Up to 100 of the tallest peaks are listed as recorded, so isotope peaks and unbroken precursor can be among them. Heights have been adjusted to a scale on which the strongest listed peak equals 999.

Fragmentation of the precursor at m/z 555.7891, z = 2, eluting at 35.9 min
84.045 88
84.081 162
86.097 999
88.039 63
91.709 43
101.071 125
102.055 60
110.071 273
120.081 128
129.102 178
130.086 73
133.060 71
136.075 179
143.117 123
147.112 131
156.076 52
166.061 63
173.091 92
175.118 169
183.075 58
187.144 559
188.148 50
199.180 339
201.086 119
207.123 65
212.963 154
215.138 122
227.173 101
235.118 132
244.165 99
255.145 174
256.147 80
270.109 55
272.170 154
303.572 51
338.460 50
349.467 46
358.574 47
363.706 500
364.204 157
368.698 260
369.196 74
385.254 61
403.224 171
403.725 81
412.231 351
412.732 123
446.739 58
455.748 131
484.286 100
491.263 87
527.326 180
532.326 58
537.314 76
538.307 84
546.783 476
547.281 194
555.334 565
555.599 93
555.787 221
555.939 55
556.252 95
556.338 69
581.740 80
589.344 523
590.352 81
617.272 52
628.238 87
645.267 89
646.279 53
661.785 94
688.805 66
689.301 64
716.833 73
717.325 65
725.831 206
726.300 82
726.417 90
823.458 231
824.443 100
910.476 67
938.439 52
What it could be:
1. EASPHGFLPR | 99%
Modified residues: none
Formula: C50H75N15O14
Intensity explained: 50%
Bond coverage: 9 of 9
Neutral mass: 1109.564 Da
Fragment assignments:
  84.045 imm(E-H2O)
  86.097 imm(L/I)
  102.055 a(1)
  110.071 imm(H)
  120.081 imm(F)
  173.091 a(2)
  175.118 y(1)
  183.075 b(2)-H2O
  201.086 b(2)
  207.123 int. PH-CO
  235.118 int. PH
  255.145 y(2)-NH3
  270.109 b(3)-H2O
  272.170 y(2)
  363.706 y(6)^2+
  364.204 y(6)^2+ iso1
  385.254 y(3)
  412.231 y(7)^2+
  412.732 y(7)^2+ iso1
  446.739 y(8)-H2O^2+
  455.748 y(8)^2+
  491.263 y(9)^2+
  532.326 y(4)
  546.783 precursor-H2O^2+
  547.281 precursor-H2O^2+ iso1
  555.787 precursor^2+
  589.344 y(5)
  590.352 y(5) iso1
  726.417 y(6)
  823.458 y(7)
  910.476 y(8)

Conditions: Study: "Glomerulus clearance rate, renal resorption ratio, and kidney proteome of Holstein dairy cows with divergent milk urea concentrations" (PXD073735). Origin (species): Bos taurus. Recorded for this sample: strain: German Holstein; material: kidney cortex and medulla; medium: total mixed ration, 15% crude protein. Enzymatic digestion was performed using trypsin. The instrument in this experiment was Q Exactive HF.